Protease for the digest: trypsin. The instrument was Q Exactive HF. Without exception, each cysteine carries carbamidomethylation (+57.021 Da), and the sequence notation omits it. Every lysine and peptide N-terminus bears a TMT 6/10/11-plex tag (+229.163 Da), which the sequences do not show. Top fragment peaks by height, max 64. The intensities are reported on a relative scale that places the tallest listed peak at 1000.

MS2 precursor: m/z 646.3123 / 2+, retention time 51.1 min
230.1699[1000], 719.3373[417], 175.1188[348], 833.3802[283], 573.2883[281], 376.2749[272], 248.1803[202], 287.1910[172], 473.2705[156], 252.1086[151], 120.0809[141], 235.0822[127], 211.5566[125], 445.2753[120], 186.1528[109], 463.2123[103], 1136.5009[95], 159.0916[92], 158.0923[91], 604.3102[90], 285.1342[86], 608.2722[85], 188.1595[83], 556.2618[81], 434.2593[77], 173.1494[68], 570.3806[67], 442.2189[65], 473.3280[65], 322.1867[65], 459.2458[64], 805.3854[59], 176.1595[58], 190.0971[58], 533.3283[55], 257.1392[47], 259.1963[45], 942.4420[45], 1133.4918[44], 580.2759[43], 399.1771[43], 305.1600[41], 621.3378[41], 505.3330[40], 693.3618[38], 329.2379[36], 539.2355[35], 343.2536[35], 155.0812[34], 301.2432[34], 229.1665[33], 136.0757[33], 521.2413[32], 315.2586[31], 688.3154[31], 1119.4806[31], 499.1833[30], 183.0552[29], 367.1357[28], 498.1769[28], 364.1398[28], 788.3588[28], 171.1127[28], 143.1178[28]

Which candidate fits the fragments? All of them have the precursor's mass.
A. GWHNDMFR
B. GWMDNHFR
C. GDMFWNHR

Candidate B, GWMDNHFR. b and y ions with a match: 4 for A, 10 for B and 2 for C.

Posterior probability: 99%
Annotation:
- imm F, 120.0809
- y1-17, 158.0923
- imm W, 159.0916
- y1, 175.1188
- whole tag, 230.1699
- int(NH), 252.1086
- int(HF-28), 257.1392
- a1, 259.1963
- int(HF), 285.1342
- b1, 287.1910
- y2-17, 305.1600
- y2, 322.1867
- int(DNH), 367.1357
- int(NHF), 399.1771
- y3-17, 442.2189
- a2, 445.2753
- y3, 459.2458
- b2, 473.2705
- int(MDNH), 498.1769
- y4-17, 556.2618
- y4, 573.2883
- b3, 604.3102
- y5, 688.3154
- b4, 719.3373
- a5, 805.3854
- b5, 833.3802